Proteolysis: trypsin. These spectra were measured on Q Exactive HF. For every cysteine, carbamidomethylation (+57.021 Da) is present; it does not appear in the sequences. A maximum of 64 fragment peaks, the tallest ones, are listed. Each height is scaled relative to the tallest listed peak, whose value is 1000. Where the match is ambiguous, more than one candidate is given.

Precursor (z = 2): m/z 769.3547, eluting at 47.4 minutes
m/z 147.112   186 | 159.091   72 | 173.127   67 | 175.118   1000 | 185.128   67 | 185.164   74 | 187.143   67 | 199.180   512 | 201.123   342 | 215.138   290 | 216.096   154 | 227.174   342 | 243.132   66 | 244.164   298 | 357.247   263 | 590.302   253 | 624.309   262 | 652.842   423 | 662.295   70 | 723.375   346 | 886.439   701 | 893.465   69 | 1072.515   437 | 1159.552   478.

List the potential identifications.
- GASYSWYVYSAQR [0.99]

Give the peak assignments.
175.12 y1
624.31 y5
723.38 y6
886.44 y7
1072.52 y8
1159.55 y9
216.10 b3
159.09 imm(W)